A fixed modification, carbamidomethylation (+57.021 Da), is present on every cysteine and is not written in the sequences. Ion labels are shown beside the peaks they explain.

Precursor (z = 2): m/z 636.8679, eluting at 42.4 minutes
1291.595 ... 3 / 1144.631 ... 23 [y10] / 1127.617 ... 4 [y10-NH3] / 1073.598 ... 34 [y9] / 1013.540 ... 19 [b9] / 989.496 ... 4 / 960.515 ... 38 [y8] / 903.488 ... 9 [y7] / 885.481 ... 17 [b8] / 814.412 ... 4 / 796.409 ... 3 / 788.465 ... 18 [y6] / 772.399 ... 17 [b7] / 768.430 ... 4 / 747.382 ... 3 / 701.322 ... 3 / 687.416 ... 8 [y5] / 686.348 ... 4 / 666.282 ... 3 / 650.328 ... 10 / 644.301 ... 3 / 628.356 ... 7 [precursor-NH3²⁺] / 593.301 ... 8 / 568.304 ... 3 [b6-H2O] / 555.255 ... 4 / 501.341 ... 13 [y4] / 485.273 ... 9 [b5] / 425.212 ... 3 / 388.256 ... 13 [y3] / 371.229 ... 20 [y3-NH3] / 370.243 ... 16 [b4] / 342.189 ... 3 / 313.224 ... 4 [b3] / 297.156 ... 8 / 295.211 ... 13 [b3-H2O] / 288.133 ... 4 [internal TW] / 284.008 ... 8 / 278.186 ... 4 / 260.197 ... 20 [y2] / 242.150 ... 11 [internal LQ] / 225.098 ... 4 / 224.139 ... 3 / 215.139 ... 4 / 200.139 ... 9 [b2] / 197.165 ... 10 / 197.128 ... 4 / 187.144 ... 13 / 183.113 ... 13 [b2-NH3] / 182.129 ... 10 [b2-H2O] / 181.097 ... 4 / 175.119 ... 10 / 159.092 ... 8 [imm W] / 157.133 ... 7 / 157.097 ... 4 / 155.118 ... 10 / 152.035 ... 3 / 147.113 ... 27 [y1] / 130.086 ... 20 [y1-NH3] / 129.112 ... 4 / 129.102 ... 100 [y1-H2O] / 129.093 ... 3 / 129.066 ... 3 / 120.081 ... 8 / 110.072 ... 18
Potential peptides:
1) KALGDTWLQIK - very strong
Chemical formula: C59H97N15O16; Calculated mass: 1271.7238 Da; Mass error: -2.0 ppm; Matched intensity: 72%; Source protein: Transcription cofactor vestigial-like protein 4 (VGLL4, Q14135); Protein's organism: Homo sapiens; Precursor neutral mass: 1271.721 Da; Order not shown by the fragments: none

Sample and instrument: The sample is from Homo sapiens. Fragmented using HCD.